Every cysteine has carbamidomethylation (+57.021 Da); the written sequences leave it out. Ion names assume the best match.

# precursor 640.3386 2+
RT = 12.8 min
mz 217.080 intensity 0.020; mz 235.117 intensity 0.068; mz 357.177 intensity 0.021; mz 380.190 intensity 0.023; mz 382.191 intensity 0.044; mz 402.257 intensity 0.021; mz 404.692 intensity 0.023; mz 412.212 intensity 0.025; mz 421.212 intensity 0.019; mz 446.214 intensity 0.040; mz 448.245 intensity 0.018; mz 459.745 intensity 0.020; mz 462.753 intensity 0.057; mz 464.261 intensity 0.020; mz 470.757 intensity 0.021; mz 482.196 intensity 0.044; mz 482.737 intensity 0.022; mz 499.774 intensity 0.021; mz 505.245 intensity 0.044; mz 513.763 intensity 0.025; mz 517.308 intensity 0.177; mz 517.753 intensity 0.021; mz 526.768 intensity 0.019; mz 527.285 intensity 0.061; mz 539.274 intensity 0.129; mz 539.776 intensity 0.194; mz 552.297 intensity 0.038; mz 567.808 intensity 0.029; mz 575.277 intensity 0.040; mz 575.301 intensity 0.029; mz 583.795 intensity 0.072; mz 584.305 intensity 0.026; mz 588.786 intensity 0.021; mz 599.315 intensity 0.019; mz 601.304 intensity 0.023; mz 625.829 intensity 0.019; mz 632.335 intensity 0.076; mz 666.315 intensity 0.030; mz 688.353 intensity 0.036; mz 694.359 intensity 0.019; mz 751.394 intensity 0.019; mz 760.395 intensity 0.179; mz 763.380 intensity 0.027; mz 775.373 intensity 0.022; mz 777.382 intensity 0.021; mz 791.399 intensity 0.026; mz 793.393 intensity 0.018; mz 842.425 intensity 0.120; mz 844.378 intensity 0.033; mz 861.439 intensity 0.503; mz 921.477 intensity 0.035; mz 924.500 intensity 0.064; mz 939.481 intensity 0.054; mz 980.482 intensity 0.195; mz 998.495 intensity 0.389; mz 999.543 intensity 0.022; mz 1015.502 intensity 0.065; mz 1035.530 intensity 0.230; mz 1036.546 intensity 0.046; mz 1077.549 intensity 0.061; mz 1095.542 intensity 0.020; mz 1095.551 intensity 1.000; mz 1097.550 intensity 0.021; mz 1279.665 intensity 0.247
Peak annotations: 517.308 y4, 632.335 y5 +D, 760.395 y6 +Q, 861.439 y7 +T, 998.495 y8 +H, 1095.551 y9 +P, 583.795 y10++ +A, 763.380 b7, 382.191 b7++, 980.482 y8-H2O, 1077.549 y9-H2O, 539.274 y9-H2O++, 539.776 y9-NH3++, 575.277 y10-NH3++, 1279.665 precursor, 235.117 internal-PH, 357.177 internal-QDL, 482.196 internal-HTQD
Candidates:
- LAPHTQDLQTR	99%
Modifications: none
Molecular formula: C54H90N18O18
Precursor error: -4.2 ppm
Backbone bonds with an ion: 7 of 10
Order taken from the database: L8-R11

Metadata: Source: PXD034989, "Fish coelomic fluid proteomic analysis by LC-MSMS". Protease used: trypsin. The instrument was timsTOF Pro.